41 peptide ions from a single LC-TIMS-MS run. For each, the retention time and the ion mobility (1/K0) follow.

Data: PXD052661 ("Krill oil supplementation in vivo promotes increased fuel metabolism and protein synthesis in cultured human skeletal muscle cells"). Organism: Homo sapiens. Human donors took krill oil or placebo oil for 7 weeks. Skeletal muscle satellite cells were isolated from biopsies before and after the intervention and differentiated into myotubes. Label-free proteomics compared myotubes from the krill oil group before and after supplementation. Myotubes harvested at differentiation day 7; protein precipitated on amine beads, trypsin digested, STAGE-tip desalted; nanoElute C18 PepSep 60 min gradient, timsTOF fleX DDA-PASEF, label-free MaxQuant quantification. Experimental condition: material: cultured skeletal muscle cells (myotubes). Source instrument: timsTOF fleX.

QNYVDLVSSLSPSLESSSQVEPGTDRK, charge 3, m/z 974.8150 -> 1/K0 0.930, RT 39.3 min
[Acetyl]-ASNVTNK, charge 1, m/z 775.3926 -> 1/K0 1.150, RT 8.3 min
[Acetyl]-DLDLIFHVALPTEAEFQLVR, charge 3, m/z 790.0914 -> 1/K0 0.935, RT 51.8 min
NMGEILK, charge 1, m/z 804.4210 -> 1/K0 1.192, RT 16.6 min
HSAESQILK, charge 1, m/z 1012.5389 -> 1/K0 1.276, RT 8.2 min
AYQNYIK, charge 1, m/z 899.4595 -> 1/K0 1.263, RT 12.4 min
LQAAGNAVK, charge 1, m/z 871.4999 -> 1/K0 1.242, RT 7.9 min
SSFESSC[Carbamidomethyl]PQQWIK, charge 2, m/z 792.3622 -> 1/K0 0.930, RT 26.7 min
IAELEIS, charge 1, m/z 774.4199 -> 1/K0 1.159, RT 27.9 min
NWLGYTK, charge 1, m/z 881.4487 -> 1/K0 1.247, RT 19.5 min
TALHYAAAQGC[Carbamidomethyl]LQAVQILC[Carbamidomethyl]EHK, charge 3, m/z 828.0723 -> 1/K0 0.970, RT 30.3 min
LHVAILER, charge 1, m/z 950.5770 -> 1/K0 1.271, RT 20.5 min
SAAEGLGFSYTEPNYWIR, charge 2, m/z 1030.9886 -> 1/K0 1.051, RT 43.1 min
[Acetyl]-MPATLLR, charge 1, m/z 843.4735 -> 1/K0 1.208, RT 43.1 min
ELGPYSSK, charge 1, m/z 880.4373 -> 1/K0 1.245, RT 10.4 min
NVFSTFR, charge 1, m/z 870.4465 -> 1/K0 1.243, RT 22.5 min
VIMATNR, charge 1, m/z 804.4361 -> 1/K0 1.176, RT 9.2 min
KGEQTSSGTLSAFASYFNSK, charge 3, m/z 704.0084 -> 1/K0 0.904, RT 34.2 min
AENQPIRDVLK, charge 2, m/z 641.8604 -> 1/K0 0.866, RT 16.1 min
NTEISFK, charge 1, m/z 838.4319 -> 1/K0 1.219, RT 14.5 min
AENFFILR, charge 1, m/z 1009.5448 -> 1/K0 1.274, RT 34.1 min
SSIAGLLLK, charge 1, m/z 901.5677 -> 1/K0 1.268, RT 32.2 min
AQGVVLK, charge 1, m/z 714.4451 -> 1/K0 1.108, RT 10.0 min
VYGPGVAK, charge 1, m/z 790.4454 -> 1/K0 1.180, RT 9.5 min
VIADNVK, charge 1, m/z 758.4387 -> 1/K0 1.132, RT 8.5 min
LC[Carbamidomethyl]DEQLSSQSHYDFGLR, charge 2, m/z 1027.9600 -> 1/K0 1.066, RT 26.2 min
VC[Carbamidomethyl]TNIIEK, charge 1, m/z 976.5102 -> 1/K0 1.274, RT 14.1 min
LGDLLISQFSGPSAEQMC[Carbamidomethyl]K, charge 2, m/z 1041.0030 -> 1/K0 1.085, RT 40.6 min
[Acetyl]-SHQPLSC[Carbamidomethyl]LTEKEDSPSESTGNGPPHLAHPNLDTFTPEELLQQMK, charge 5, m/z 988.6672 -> 1/K0 1.025, RT 44.1 min
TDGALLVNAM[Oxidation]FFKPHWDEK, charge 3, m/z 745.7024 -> 1/K0 0.882, RT 36.7 min
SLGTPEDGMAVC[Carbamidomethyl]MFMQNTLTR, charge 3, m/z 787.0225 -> 1/K0 0.901, RT 48.8 min
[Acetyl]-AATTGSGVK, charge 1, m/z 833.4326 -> 1/K0 1.217, RT 9.0 min
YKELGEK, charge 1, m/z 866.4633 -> 1/K0 1.217, RT 2.5 min
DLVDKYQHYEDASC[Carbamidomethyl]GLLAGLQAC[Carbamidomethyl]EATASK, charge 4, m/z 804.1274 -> 1/K0 0.950, RT 38.4 min
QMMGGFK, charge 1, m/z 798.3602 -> 1/K0 1.172, RT 13.8 min
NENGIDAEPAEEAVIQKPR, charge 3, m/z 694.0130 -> 1/K0 0.908, RT 21.0 min
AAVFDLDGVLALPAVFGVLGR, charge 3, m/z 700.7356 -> 1/K0 0.919, RT 65.3 min
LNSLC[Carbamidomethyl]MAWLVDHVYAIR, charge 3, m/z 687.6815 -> 1/K0 0.879, RT 50.6 min
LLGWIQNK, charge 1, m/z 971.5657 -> 1/K0 1.274, RT 27.4 min
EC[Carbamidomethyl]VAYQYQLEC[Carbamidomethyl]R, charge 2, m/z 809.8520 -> 1/K0 0.949, RT 21.3 min
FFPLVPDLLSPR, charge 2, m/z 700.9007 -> 1/K0 0.889, RT 55.7 min